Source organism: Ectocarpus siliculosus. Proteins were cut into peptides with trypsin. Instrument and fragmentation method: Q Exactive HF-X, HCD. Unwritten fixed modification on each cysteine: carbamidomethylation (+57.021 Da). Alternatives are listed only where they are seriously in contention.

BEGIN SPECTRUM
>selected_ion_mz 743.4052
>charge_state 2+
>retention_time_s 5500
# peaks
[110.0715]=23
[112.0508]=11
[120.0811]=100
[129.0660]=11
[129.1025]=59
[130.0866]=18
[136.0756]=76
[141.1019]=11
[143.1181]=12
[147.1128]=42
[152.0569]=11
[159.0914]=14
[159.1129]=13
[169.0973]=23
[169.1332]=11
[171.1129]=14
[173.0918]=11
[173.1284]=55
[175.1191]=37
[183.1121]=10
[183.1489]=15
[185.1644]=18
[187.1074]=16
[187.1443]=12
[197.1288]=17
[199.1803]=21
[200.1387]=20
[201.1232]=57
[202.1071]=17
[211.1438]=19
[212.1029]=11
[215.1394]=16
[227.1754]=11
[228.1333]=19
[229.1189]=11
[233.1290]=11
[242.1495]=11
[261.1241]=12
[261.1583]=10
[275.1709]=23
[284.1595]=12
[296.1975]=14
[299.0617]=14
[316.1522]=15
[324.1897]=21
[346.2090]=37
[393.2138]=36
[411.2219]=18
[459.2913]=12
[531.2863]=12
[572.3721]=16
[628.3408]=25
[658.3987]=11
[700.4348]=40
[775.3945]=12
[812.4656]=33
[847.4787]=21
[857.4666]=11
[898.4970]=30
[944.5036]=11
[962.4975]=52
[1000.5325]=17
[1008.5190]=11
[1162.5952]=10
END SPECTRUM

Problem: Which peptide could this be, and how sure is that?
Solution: (-17.03)-QLVSLDM(+15.99)GALIAGAK (99%)

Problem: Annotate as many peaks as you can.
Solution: y1 at 147.1128, y3 at 275.1709, y4 at 346.2090, y5 at 459.2913, y6 at 572.3721, y8 at 700.4348, y9 at 847.4787, y10 at 962.4975, y12 at 1162.5952, b3 at 324.1897, b4 at 411.2219, y1-H2O at 129.1025, y1-NH3 at 130.0866, y2-H2O at 200.1387, y2-NH3 at 201.1232, y10-CH4SO at 898.4970, b4-H2O at 393.2138, a2 at 197.1288, a3 at 296.1975, GAL internal at 242.1495, SLD internal at 316.1522

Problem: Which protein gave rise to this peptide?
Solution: ATPase (Esi_0017_0095, D7FMK6), residues 244 to 258.